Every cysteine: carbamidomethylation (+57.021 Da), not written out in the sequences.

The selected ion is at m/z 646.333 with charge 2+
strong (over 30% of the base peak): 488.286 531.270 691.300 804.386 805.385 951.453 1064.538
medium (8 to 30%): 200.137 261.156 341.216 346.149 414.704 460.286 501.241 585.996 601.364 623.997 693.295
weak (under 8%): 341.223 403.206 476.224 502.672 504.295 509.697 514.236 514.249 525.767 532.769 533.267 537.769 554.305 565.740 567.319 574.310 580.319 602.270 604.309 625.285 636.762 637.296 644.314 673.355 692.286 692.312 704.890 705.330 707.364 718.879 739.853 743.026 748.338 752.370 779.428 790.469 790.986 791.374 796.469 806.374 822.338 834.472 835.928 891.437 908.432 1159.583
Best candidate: NIIFICPVCR
Match confidence: 0.99
Lower-ranked matches: none found
Mods: only the fixed ones
Molecular formula: C57H94N16O14S2
Share of listed intensity explained: 54%
Cleavages seen: 5 of 9
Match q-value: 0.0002
Observed mass: 1290.651 Da
Matched peaks: 531.270 y_4, 691.300 y_5, 346.149 y_5++, 804.386 y_6, 951.453 y_7, 476.224 y_7++, 1064.538 y_8, 532.769 y_8++, 341.216 b_3, 488.286 b_4, 601.364 b_5, 514.249 y_4-NH3, 200.137 a_2

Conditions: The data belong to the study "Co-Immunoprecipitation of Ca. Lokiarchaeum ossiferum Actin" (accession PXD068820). The sample derives from Candidatus Lokiarchaeum ossiferum. Conditions of this sample: material: formaldehyde-crosslinked cell lysate; treatment: anti-Lokiactin antibody pull-down; extract: immunoprecipitation, on-bead digest. Protease: trypsin. Instrument used: timsTOF HT.